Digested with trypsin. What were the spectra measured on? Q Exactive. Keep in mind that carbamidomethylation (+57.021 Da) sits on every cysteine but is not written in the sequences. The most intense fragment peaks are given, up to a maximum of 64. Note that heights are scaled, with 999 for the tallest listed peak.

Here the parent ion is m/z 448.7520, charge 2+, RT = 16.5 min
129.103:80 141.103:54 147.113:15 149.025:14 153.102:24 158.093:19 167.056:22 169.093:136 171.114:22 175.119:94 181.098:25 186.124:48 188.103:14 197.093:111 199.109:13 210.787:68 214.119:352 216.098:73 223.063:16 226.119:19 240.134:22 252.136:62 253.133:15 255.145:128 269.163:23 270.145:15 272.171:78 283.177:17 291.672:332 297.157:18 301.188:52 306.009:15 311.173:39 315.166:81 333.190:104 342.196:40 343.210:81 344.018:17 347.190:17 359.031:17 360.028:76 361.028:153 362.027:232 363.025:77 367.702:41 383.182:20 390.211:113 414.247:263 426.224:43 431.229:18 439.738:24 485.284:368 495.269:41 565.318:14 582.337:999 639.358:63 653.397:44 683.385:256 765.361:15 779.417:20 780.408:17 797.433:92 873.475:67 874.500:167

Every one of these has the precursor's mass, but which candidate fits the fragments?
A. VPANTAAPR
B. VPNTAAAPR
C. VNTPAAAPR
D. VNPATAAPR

Answer: C, VNTPAAAPR. b and y ions matched to peaks: 6 for A, 7 for B, 12 for C and 9 for D.

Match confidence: 0.99
Fragment matches: 175.119 -> y1; 272.171 -> y2; 343.210 -> y3; 414.247 -> y4; 485.284 -> y5; 582.337 -> y6; 291.672 -> y6++; 683.385 -> y7; 342.196 -> y7++; 797.433 -> y8; 214.119 -> b2; 315.166 -> b3; 158.093 -> y1-NH3; 255.145 -> y2-NH3; 333.190 -> y7-H2O++; 779.417 -> y8-H2O; 780.408 -> y8-NH3; 390.211 -> y8-H2O++; 197.093 -> b2-NH3; 297.157 -> b3-H2O; 186.124 -> a2; 171.114 -> int. TP-CO; 181.098 -> int. TP-H2O; 188.103 -> int. NT-CO; 199.109 -> int. TP; 216.098 -> int. NT; 240.134 -> int. PAA; 252.136 -> int. TPA-H2O; 270.145 -> int. TPA; 311.173 -> int. PAAA